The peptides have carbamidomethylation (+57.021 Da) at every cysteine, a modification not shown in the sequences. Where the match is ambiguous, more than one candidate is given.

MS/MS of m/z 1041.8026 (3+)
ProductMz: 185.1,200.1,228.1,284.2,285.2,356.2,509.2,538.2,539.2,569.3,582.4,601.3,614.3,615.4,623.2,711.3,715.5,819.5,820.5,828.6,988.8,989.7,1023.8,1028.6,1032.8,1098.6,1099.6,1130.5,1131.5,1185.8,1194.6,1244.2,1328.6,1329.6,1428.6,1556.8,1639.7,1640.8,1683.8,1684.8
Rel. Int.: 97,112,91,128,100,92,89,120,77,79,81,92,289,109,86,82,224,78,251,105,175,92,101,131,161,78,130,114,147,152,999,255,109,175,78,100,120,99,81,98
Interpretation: YDGSTIVPGEQGAEYQHFIQQCTDDVR[Label:13C(6)15N(4)]
Confidence: 90%
Modified residues: a heavy SILAC label on R27 | Chemical formula: C127[13C]6H197N33[15N]4O48S | Precursor mass error: -1.8 ppm | Intensity explained: 38% | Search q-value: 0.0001 | Protein: Coactosin-like protein (COTL1, Q14019) | Protein positions: 31-57 | Organism: Homo sapiens | Precursor neutral mass: 3122.386 Da
Peak identities:
y1	185.1
y3++	200.1
y2	284.2
y16++	988.8
b11-NH3	1130.5
y20-H2O++	1185.8
y20++	1194.6
y21++	1244.2
y11	1428.6
y12	1556.8

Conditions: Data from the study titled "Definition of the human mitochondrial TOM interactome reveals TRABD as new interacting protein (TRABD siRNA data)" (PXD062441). Sample from Homo sapiens. Sample conditions: strain: HEK293 Flp-In T-REx; material: whole cell lysate; medium: SILAC DMEM high glucose with 10% dialyzed FBS; time: 72 h after siRNA transfection; silac mix: TRABD siRNA versus non-targeting siRNA. Protease used: trypsin. Fragment spectra were generated by HCD and measured on Orbitrap Ascend. Low-resolution MS/MS; allow 0.5 m/z on fragment masses.